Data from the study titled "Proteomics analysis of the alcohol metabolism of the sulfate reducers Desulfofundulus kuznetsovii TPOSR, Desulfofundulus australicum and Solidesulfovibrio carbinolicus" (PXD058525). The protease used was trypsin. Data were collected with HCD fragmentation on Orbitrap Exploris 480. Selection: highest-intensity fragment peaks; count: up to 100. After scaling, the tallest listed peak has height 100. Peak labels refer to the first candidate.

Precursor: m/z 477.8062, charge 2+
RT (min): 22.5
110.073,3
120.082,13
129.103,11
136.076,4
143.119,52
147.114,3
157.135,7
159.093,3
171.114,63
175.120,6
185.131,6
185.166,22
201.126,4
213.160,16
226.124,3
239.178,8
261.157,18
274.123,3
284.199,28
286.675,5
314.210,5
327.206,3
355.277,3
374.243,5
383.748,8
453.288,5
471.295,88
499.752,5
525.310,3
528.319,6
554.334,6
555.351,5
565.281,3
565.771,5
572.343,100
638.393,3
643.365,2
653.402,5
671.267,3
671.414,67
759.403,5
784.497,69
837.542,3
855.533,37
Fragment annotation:
147.114: y1+
261.157: y3+
374.243: y4+
471.295: y5+
572.343: y6+
286.675: y6++
671.414: y7+
784.497: y8+
855.533: y9+
171.114: b2+
284.199: b3+
129.103: y1-H2O+
554.334: y6-H2O+
653.402: y7-H2O+
327.206: y7-H2O++
383.748: y8-H2O++
143.119: a2+
157.135: int AL-CO
185.131: int AL
185.166: int LV-CO
201.126: int VT
213.160: int LV
314.210: int LVT
Candidate peptides: {"VALVTPLGGK": "99%"}
Modifications: none
Chemical formula: C44H79N11O12
Calculated monoisotopic mass: 953.5910 Da
Error: +7.2 ppm
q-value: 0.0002
Protein: Hydrogenase expression/formation protein HypE (hypE, A0A4P6HN90)
Residues: 309-318
Observed mass: 953.598 Da